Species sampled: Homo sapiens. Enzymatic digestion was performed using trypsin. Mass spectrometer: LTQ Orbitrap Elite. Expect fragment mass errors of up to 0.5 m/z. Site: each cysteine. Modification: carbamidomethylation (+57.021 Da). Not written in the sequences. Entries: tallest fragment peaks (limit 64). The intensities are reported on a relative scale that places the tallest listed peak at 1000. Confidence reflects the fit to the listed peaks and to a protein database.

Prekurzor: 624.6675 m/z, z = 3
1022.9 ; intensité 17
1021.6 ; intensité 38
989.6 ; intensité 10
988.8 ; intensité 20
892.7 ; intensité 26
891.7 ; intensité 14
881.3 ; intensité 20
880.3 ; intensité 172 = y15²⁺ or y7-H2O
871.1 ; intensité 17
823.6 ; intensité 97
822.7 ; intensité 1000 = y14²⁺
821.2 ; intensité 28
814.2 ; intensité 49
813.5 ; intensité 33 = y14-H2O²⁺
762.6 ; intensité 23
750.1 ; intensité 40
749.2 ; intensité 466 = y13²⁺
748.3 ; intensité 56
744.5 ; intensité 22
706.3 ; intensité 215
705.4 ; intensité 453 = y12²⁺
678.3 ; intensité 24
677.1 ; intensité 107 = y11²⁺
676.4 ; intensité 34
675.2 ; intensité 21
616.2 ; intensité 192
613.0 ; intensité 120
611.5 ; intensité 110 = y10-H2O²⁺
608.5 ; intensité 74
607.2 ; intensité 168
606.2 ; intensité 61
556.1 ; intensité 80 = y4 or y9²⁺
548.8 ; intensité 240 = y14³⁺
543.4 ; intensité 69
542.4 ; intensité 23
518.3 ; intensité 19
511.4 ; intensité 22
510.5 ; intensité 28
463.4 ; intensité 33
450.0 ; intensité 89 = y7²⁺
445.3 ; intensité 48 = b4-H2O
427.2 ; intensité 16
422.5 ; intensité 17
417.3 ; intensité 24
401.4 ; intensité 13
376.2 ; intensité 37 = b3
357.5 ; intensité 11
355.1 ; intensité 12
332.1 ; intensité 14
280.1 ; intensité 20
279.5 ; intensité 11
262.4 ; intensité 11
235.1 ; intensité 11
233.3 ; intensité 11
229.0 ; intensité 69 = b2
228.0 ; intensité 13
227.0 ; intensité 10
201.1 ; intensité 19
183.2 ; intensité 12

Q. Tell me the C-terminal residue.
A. K = lysine.

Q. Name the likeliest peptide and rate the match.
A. {"LDFSGIEPDIK(+4.03)PFEEK(+4.03)": "99%"}

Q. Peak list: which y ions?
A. y7, y11, y12, y13 and y14.

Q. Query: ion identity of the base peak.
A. m/z 822.7, ion y14²⁺, the last 14 residues (FSGIEPDIKPFEEK), charge 2+.

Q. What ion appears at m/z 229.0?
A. m/z 229.0 is labelled b2, which refers to the first 2 residues (LD), charge 1+.

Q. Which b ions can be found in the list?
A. b2 and b3.